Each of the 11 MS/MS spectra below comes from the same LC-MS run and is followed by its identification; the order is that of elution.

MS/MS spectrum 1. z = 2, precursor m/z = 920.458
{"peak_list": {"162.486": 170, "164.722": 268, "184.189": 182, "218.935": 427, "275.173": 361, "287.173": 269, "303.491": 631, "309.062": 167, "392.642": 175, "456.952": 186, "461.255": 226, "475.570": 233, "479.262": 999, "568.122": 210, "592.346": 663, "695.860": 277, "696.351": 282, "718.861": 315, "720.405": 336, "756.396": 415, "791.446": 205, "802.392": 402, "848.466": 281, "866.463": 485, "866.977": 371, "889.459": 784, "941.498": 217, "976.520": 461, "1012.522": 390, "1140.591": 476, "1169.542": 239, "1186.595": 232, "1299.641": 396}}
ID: EIVHLQAGQC[+58.0055]GNQIGSK (prob. 0.90)
Fragment annotation: 461.255 b4-H2O+, 479.262 b4+, 592.346 b5+, 720.405 b6+, 791.446 b7+, 848.466 b8+, 976.520 b9+

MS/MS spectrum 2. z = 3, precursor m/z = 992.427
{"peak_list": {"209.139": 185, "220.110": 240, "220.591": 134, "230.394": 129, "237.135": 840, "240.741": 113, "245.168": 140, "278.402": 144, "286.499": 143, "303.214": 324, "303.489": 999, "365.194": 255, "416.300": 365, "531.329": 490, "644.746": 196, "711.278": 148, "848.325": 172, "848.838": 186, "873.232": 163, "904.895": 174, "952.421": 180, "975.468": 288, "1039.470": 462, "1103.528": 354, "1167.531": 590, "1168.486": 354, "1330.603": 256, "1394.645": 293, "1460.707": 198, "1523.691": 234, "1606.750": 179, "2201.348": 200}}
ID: VHQNDNEDTDHFENIQSTNWQTM(ox)R (prob. 0.90)
Mods: oxidation on M23
Formula: C122H179N39O47S
Bond coverage: 8 of 23
Fragment annotation: 209.139 a2+, 237.135 b2+, 365.194 b3+, 644.746 b11-NH3++, 848.325 b14++, 904.895 b15++, 952.421 y7+, 975.468 y8-CH4SO+, 1039.470 y8+, 1103.528 y9-CH4SO+, 1167.531 y9+, 1394.645 y11+, 1523.691 y12+

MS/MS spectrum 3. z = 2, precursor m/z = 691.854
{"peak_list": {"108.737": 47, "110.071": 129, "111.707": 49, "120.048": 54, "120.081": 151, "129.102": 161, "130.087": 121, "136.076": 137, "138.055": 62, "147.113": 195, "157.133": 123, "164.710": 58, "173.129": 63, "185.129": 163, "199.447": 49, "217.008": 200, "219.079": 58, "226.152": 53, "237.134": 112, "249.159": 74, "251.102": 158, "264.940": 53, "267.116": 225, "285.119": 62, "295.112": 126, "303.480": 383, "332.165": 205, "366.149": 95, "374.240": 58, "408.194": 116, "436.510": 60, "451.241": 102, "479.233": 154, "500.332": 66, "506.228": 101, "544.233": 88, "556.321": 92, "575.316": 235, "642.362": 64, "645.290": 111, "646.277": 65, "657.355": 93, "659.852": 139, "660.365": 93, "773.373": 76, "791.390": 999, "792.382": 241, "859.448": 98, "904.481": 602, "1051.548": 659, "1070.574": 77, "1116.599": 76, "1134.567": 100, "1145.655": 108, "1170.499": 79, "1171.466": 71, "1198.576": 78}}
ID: LAM(ox)FLTDSNNIK (prob. 0.99)
Mods: oxidation on M3
Formula: C60H99N15O20S
Bond coverage: 7 of 11
Fragment annotation: 120.081 imm F, 129.102 y1-H2O+, 130.087 y1-NH3+, 147.113 y1+, 157.133 a2+, 185.129 b2+, 219.079 internal-AM(ox), 267.116 internal-M(ox)F-CO, 295.112 internal-M(ox)F, 332.165 b3+, 366.149 internal-AM(ox)F, 374.240 y3+, 408.194 internal-M(ox)FL, 451.241 a4+, 479.233 b4+, 575.316 y5+, 659.852 parent-CH4SO++, 773.373 y7-H2O+, 791.390 y7+, 904.481 y8+, 1051.548 y9+, 1198.576 y10+

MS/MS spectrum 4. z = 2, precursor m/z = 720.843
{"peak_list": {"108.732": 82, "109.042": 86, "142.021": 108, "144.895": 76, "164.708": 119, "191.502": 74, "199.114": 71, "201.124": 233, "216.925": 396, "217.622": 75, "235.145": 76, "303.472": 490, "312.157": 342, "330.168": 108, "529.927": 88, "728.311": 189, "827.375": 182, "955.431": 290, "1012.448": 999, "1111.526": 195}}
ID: DLTVGGAVTQC[+58.0055]YR (prob. 0.90)
Fragment annotation: 201.124 a2+, 312.157 b3-H2O+, 330.168 b3+, 728.311 y5+, 827.375 y6+, 955.431 y8+, 1012.448 y9+, 1111.526 y10+

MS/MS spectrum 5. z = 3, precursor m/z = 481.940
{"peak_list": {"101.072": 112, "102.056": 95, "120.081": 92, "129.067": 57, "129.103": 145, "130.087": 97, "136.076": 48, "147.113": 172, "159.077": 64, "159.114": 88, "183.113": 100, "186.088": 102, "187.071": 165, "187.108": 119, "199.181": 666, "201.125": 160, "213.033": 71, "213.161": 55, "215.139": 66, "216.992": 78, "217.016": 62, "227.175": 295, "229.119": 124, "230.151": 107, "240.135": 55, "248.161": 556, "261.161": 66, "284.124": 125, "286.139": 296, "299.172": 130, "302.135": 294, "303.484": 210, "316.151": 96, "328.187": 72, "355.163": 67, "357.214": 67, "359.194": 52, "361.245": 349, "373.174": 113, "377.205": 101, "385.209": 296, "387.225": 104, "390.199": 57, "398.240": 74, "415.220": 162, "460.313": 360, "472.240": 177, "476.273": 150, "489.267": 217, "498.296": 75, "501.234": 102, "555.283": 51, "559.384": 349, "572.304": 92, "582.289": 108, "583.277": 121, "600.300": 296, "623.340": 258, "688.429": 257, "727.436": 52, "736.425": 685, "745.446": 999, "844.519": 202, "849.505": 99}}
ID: VSDLGQVGEVVITK (prob. 0.99)
Mods: none
Formula: C63H110N16O22
Bond coverage: 12 of 13
Fragment annotation: 101.072 imm Q, 102.056 imm E, 129.103 y1-H2O+, 130.087 y1-NH3+, 147.113 y1+, 159.077 internal-GE-CO, 159.114 a2+, 186.088 internal-GQ, 187.071 internal-GE, 187.108 b2+, 201.125 internal-DL-CO, 213.161 internal-VI, 215.139 internal-IT, 229.119 internal-DL, 230.151 y2-H2O+, 248.161 y2+, 284.124 b3-H2O+, 286.139 internal-DLG, 299.172 internal-LGQ, 302.135 b3+, 316.151 internal-SDL, 328.187 internal-EVV, 361.245 y3+, 373.174 internal-SDLG, 385.209 internal-VGEV, 387.225 a4+, 398.240 internal-LGQV, 415.220 b4+, 460.313 y4+, 472.240 b5+, 559.384 y5+, 572.304 a6+, 582.289 b6-H2O+, 583.277 b6-NH3+, 600.300 b6+, 688.429 y6+, 727.436 y7-H2O+, 745.446 y7+, 844.519 y8+
Probable co-eluting peptide: IIIFVETK/2 at m/z 481.80, with 227.175 b2+, 377.205 y3+, 476.273 y4+, 623.340 y5+, 736.425 y6+, 849.505 y7+

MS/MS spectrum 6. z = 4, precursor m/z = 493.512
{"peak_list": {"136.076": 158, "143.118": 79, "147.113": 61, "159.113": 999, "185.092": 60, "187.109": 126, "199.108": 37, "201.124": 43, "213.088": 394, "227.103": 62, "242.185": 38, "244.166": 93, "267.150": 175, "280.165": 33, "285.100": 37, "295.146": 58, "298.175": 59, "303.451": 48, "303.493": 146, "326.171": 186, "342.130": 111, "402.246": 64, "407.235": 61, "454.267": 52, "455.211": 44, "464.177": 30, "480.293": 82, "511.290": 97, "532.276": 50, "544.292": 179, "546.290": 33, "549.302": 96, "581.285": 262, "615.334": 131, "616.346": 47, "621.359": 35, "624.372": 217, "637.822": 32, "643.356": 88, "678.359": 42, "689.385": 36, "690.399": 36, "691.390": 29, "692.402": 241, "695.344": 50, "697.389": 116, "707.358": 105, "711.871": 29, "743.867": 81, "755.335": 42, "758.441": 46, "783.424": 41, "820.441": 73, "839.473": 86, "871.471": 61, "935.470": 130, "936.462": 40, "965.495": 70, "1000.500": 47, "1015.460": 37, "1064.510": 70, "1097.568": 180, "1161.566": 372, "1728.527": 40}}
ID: SVGLKPDIPEDLYHM(ox)IK (prob. 0.99)
Mods: oxidation on M15
Formula: C89H143N21O27S
Bond coverage: 12 of 16
Fragment annotation: 136.076 imm Y, 147.113 y1+, 159.113 a2+, 185.092 internal-PD-CO, 187.109 b2+, 199.108 internal-PE-CO, 213.088 internal-PD, 227.103 internal-PE, 242.185 y2-H2O+, 285.100 internal-HM(ox), 326.171 internal-PDI, 342.130 internal-PED, 407.235 y3+, 454.267 b9++, 480.293 y4-CH4SO+, 544.292 y4+, 581.285 y9++, 637.822 y10++, 643.356 y5-CH4SO+, 695.344 y11++, 697.389 b7+, 707.358 y5+, 711.871 y12-CH4SO++, 743.867 y12++, 755.335 internal-PEDLYH, 820.441 y6+, 871.471 y7-CH4SO+, 935.470 y7+, 1064.510 y8+, 1097.568 y9-CH4SO+, 1161.566 y9+

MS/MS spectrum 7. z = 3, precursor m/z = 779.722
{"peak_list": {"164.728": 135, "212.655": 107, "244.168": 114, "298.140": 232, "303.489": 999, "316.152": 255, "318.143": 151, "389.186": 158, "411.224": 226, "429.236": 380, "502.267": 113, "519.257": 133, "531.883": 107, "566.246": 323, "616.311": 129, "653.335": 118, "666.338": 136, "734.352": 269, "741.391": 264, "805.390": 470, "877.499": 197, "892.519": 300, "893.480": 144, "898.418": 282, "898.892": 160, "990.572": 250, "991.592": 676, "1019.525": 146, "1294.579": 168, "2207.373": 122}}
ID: ESVLIPGYALNC[+58.0055]TIASQQM[+15.9949]PK (prob. 0.90)
Fragment annotation: 244.168 y2+, 298.140 b3-H2O+, 316.152 b3+, 389.186 internal-PGYA, 411.224 b4-H2O+, 429.236 b4+, 502.267 internal-PGYAL, 519.257 y4+, 616.311 internal-PGYALN, 734.352 y6+, 741.391 y7-CH4SO+, 805.390 y7+, 898.418 y16++, 1019.525 y9+, 1294.579 y11+

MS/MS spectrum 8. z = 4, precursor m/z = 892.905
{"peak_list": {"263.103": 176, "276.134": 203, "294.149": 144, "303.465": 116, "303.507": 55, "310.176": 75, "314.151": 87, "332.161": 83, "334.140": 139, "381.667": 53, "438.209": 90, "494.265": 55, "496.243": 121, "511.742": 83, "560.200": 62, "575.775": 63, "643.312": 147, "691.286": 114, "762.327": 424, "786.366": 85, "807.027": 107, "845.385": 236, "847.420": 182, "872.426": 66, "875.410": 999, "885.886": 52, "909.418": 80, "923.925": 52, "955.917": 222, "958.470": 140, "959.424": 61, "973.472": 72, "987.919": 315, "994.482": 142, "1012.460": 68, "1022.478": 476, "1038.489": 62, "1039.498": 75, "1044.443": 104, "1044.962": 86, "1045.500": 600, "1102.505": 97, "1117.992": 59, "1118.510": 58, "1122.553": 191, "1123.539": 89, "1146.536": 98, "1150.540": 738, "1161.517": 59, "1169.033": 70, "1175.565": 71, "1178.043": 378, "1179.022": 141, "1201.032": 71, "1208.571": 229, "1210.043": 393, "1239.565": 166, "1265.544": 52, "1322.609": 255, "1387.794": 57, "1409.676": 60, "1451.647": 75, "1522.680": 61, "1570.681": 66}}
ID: FRC[+58.0055]PEALFQPSFLGM[+15.9949]EAC[+58.0055]GIHETTYNSIM[+15.9949]K (prob. 0.90)
Fragment annotation: 276.134 internal-FQ, 294.149 y2+, 314.151 internal-PSF-H2O, 332.161 internal-PSF, 381.667 b6++, 438.209 b7++, 494.265 y4+, 511.742 b8++, 575.775 b9++, 691.286 b5+, 762.327 b6+, 807.027 y21+++, 847.420 a7+, 872.426 y7+, 875.410 b7+, 885.886 y15++, 955.917 b16-NH3++, 959.424 y16++, 973.472 y8+, 987.919 y17++, 994.482 a8+, 1012.460 y18-CH4SO++, 1022.478 b8+, 1044.443 y18++, 1102.505 y9+, 1117.992 y19++, 1150.540 b9+, 1161.517 y20++, 1175.565 y10-CH4SO+, 1178.043 y21-CH4SO++, 1201.032 y21-H2O++, 1210.043 y21++, 1239.565 y10+, 1265.544 y22-NH3++, 1409.676 y12+, 1570.681 y13+

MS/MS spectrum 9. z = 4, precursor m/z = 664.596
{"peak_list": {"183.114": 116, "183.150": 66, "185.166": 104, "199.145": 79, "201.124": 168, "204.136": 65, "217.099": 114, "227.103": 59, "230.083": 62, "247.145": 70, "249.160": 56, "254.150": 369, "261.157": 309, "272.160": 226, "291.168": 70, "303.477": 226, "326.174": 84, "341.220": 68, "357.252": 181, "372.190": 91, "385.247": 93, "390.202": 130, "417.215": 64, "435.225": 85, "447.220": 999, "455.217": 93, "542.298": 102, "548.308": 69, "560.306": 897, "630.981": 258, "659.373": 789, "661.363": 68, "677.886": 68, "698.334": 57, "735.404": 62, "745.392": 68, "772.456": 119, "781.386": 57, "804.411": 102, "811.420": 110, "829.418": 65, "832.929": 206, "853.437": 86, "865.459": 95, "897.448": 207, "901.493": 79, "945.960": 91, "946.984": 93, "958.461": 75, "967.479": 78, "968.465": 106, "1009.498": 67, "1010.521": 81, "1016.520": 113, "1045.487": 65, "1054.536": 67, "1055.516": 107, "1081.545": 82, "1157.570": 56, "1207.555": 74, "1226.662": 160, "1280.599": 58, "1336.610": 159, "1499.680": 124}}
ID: LSAIYGGTYM(ox)LDKPIDEIVLGEGGK (prob. 0.99)
Mods: oxidation on M10
Formula: C119H191N27O39S
Bond coverage: 18 of 24
Fragment annotation: 183.114 b2-H2O+, 201.124 b2+, 204.136 y2+, 254.150 b3-H2O+, 261.157 y3+, 272.160 b3+, 326.174 internal-PID, 357.252 a4+, 372.190 y4-H2O+, 385.247 b4+, 390.202 y4+, 435.225 internal-SAIY, 447.220 y5+, 455.217 internal-PIDE, 542.298 y6-H2O+, 548.308 b5+, 560.306 y6+, 659.373 y7+, 677.886 y13++, 735.404 y14++, 745.392 b8-H2O+, 772.456 y8+, 811.420 b15-H2O++, 865.459 y16++, 901.493 y9+, 946.984 y17++, 1009.498 b10-CH4SO+, 1016.520 y10+, 1054.536 y20++, 1226.662 y12+

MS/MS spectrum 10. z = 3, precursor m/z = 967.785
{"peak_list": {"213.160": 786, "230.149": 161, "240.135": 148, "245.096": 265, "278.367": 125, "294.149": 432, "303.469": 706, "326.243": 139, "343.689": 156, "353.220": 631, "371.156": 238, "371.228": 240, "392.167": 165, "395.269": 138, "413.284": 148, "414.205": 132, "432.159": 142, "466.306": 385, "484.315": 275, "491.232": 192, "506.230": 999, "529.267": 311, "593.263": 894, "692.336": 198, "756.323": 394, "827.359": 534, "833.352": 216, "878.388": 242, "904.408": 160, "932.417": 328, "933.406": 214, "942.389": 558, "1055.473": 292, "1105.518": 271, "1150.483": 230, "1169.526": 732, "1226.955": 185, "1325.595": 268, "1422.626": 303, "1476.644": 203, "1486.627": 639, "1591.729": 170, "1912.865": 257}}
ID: VIISAPSADAPM[+15.9949]FVC[+58.0055]GVNLDAYSPDM[+15.9949]K (prob. 0.90)
Fragment annotation: 213.160 b2+, 230.149 y2-CH4SO+, 245.096 internal-PM[+15.9949], 294.149 y2+, 326.243 b3+, 371.156 internal-PSAD, 392.167 internal-PM[+15.9949]F, 395.269 b4-H2O+, 413.284 b4+, 432.159 internal-C[+58.0055]GVN, 466.306 b5-H2O+, 484.315 b5+, 491.232 internal-PM[+15.9949]FV, 506.230 y4+, 593.263 y5+, 756.323 y6+, 827.359 y7+, 878.388 y8-CH4SO+, 942.389 y8+, 1055.473 y9+, 1105.518 y10-CH4SO+, 1169.526 y10+, 1325.595 y12+, 1422.626 y13-CH4SO+, 1486.627 y13+

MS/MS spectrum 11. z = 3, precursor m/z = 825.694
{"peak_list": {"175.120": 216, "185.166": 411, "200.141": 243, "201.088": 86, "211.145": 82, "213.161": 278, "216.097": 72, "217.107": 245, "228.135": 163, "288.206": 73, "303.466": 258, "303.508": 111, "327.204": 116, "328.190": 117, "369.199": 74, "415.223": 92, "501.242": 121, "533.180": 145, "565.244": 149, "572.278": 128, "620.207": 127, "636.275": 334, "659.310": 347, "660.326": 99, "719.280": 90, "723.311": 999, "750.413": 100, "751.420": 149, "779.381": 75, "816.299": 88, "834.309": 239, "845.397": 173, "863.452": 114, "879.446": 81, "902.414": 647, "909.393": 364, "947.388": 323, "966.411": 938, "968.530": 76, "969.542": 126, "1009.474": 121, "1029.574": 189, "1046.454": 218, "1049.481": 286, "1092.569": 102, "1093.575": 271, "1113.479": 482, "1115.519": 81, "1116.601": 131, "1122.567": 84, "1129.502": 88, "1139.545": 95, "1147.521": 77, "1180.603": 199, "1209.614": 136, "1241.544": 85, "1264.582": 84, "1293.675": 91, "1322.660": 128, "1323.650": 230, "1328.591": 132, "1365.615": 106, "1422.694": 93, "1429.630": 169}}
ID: LVDSPC[+58.0055]C[+58.0055]IVTSQFGWSANM[+15.9949]ER (prob. 0.90)
Fragment annotation: 175.120 y1+, 185.166 a2+, 213.161 b2+, 216.097 internal-SQ, 328.190 b3+, 415.223 b4+, 501.242 y4-CH4SO+, 533.180 internal-PC[+58.0055]C[+58.0055]I, 565.244 y4+, 636.275 y5+, 659.310 y6-CH4SO+, 723.311 y6+, 816.299 b7-H2O+, 834.309 b7+, 845.397 y7-CH4SO+, 902.414 y8-CH4SO+, 909.393 y7+, 947.388 b8+, 966.411 y8+, 1046.454 b9+, 1049.481 y9-CH4SO+, 1113.479 y9+, 1129.502 b10-H2O+, 1147.521 b10+, 1241.544 y10+, 1264.582 y11-CH4SO+, 1328.591 y11+, 1429.630 y12+

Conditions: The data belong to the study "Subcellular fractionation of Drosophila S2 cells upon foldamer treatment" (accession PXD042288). Sample organism: Drosophila melanogaster. For digestion, trypsin was used. Spectra were acquired by HCD fragmentation; the instrument was Q Exactive HF.